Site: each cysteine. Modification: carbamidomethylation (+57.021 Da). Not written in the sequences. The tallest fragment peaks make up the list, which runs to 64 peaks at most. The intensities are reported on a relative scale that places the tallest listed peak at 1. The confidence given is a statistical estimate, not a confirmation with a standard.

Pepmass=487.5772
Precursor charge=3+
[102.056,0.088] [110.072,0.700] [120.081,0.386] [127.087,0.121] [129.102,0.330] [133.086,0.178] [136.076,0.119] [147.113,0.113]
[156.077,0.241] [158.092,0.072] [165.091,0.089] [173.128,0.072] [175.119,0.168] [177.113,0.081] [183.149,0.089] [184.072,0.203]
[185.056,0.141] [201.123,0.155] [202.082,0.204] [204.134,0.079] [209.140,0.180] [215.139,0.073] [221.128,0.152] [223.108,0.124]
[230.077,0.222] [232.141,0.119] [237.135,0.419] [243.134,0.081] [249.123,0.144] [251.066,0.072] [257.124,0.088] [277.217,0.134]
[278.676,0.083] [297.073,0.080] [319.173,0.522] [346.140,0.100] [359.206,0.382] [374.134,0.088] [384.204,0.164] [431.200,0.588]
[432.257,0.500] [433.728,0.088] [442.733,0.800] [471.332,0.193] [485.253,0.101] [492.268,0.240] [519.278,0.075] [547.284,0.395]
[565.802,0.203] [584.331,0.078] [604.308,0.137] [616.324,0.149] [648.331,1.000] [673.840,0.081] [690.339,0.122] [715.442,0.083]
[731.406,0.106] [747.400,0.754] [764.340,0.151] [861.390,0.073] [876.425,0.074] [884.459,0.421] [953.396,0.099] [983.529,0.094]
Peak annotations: 110.07 imm(H), 120.08 imm(F), 158.09 y1-NH3, 173.13 int(VT-CO), 175.12 y1, 201.12 int(VT), 202.08 a2, 209.14 int(VH-CO), 221.13 int(TF-CO), 230.08 b2, 232.14 y2, 237.14 int(VH), 249.12 int(TF), 319.17 y3, 384.20 int(FVH), 432.26 y4, 433.73 y8-H2O²⁺, 442.73 y8²⁺, 485.25 int(TFVH), 492.27 y9²⁺, 547.28 y5, 565.80 y10²⁺, 616.32 y11²⁺, 648.33 y6, 673.84 y12²⁺, 747.40 y7, 884.46 y8, 983.53 y9
Candidates, best first:
1. NDTFVHVTDLSGR: secure, 99%
Modifications: none | Chemical formula: C62H97N19O22 | Theoretical neutral mass: 1459.7056 Da | Mass error: +2.9 ppm | Intensity explained: 63% | Backbone bonds with an ion: 12 of 12 | Protein's organism: Drosophila melanogaster | Neutral mass: 1459.710 Da | Peptide ends: one end was not made by the enzyme | Residues whose order the peaks leave open: none

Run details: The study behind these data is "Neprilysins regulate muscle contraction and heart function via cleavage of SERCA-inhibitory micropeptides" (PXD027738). The sample was prepared from Drosophila melanogaster. Sample conditions: material: third instar larvae; genotype: mef2-Gal4 > UAS-Nep4A::roGFP (muscle overexpression of GFP-tagged Nep4); treatment: bait: Nep4A::roGFP; extract: anti-GFP pull-down, on-bead tryptic digest. Proteins were cut into peptides with trypsin. The data come from Q Exactive.